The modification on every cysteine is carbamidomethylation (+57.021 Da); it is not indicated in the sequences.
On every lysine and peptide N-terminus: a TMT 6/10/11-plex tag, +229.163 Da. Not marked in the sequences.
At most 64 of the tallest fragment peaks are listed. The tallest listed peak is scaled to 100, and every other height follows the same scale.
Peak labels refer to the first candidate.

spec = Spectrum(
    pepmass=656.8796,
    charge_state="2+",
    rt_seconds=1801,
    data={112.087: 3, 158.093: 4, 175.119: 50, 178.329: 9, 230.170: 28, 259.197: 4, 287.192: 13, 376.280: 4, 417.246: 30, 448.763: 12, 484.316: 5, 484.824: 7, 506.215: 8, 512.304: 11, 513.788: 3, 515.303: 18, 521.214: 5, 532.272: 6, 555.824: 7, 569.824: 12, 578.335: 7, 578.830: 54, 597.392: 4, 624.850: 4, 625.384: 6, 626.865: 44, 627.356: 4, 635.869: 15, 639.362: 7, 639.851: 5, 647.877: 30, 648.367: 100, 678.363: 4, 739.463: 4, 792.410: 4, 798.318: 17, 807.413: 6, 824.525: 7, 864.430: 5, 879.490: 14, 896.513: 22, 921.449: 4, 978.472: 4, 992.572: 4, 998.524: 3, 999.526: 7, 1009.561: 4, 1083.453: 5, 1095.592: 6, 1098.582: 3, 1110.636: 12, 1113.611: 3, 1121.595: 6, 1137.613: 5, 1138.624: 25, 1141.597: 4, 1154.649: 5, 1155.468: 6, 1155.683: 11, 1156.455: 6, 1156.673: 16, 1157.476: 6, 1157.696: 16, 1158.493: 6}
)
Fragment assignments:
- 175.119: y1 +R
- 417.246: y3 +LE
- 532.272: y4 +D
- 513.788: y8^2+
- 287.192: b1 +G
- 512.304: b3 +PQ
- 625.384: b4 +I
- 896.513: b6 +RD
- 448.763: b6^2+
- 569.824: b8^2+ +LE
- 158.093: y1-NH3
- 879.490: b6-NH3
- 992.572: b7-NH3
- 259.197: a1
- 484.316: a3
- 597.392: a4
- 647.877: parent-H2O^2+
- 648.367: parent-NH3^2+
- 112.087: immonium R-NH3
- 230.170: whole tag
Rank 1: GPQIRDLER
Confidence: 99%
Mods: only the fixed ones | Calculated mass: 1311.7462 Da | Intensity explained: 47% | Cleavages seen: 6 of 8 | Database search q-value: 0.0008 | Measured neutral mass: 1311.745 Da
Likely interfering peptide: GLDYEGGGCR (2+, m/z 656.81): y5 506.215, b3 515.303, b4 678.363, y7 798.318, b5 807.413, b6 864.430, b7 921.449, b8 978.472

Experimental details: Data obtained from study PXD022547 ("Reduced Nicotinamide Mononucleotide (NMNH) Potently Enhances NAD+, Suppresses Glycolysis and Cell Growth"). Sample origin: Homo sapiens. Sample details: material: cultured cells. Peptides were generated by digestion with trypsin. Recorded with HCD fragmentation (instrument: Orbitrap Fusion Lumos).